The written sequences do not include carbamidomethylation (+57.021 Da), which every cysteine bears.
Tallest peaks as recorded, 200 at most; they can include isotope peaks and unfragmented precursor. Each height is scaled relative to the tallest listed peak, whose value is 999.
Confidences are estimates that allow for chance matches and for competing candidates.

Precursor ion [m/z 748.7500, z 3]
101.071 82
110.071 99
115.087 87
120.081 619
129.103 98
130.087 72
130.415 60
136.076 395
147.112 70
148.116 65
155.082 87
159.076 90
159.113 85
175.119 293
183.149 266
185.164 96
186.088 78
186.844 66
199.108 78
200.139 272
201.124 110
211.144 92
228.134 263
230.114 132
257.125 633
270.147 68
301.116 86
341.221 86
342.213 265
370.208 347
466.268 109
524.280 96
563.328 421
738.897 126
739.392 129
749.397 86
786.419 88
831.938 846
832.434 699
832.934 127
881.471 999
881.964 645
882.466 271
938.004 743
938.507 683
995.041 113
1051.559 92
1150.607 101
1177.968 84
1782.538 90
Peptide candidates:
  AANILVGENLVCKIADFGLAR - good
PTMs: only the fixed ones; Molecular formula: C99H166N28O29S; Calculated monoisotopic mass: 2243.2096 Da; Bond coverage: 9 of 20; Protein: Tyrosine-protein kinase Yes (YES1, P07947); Residues: 399-419; Taxon: Homo sapiens; Neutral mass: 2243.228 Da
Matched peaks: a2 = 115.087 | Imm-F = 120.081 | y1 = 175.119 | internal AN = 186.088 | internal NI-CO = 200.139 | internal NI = 228.134 | b3 = 257.125 | internal GEN = 301.116 | y3-NH3 = 342.213 | b4 = 370.208 | b5-NH3 = 466.268 | y5 = 563.328 | y13 2+ = 738.897 | y15 2+ = 831.938 | y15 2+ isotope = 832.434 | y15 2+ 2nd isotope = 832.934 | y16 2+ = 881.471 | y16 2+ isotope = 881.964 | y16 2+ 2nd isotope = 882.466 | y17 2+ = 938.004 | y17 2+ isotope = 938.507 | y19 2+ = 1051.559 | y10 = 1150.607

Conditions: Sample source (organism): Homo sapiens. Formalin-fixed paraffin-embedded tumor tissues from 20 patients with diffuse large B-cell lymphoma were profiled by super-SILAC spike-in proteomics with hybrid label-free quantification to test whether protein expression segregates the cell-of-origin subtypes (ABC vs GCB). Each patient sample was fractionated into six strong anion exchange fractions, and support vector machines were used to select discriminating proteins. Sample details: material: formalin-fixed paraffin-embedded tumor tissue; clinical group: diffuse large B-cell lymphoma; mixed: patient tumor and super-SILAC cell line standard; extract: tryptic peptides, strong anion exchange fractionation. Proteins were proteolysed with trypsin. For these spectra the fragmentation method was HCD.